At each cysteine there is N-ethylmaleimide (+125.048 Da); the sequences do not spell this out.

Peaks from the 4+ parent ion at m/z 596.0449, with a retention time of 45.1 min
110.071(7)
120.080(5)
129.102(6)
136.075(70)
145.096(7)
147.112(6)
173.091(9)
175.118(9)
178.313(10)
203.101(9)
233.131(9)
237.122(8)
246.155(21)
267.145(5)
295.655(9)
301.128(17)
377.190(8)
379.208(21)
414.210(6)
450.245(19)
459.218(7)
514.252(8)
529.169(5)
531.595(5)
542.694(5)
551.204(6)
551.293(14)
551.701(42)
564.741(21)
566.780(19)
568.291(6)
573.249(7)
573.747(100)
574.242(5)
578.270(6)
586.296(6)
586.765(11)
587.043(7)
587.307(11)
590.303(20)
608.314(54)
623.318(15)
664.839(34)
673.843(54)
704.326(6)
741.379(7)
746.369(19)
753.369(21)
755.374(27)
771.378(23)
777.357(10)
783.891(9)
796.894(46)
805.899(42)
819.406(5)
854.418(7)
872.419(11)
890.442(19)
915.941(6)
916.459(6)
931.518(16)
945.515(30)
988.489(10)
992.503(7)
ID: TASQAHPRPADITYTYGTAGFR
How sure: very strong
Modified residues: none
Chemical formula: C105H157N31O33
Theoretical neutral mass: 2380.1560 Da
Mass error: -2.3 ppm
Share of listed intensity explained: 57%
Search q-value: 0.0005
Order not shown by the fragments: T1-A2, S3-A5, H6-D11, G20-F21
Assignments:
110.071  imm H
120.080  imm F
136.075  imm Y
145.096  a2+
173.091  b2+
175.118  y1+
267.145  y5-H2O++
295.655  y6-H2O++
377.190  y7-H2O++
379.208  y3+
450.245  y4+
459.218  b5+
551.293  y5+
566.780  b11++
578.270  b6-H2O+
590.303  y6-H2O+
608.314  y6+
623.318  b12++
664.839  b13-H2O++
673.843  b13++
746.369  b14-H2O++
753.369  y7-H2O+
755.374  b14++
771.378  y7+
796.894  b15-H2O++
805.899  b15++
854.418  y8-H2O+
872.419  y8+
915.941  b17++
988.489  y18-H2O++

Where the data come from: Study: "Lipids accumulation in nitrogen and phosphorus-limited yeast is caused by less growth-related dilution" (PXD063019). The study covers Yarrowia lipolytica and Rhodotorula toruloides. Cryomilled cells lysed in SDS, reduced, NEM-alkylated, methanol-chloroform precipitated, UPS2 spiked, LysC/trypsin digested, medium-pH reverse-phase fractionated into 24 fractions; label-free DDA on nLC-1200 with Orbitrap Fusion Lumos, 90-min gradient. Sample details: strain: IFO0880; material: cells; method: label-free data-dependent acquisition, Orbitrap Fusion Lumos. Proteins were cut into peptides with trypsin. Note that fragmentation was by HCD.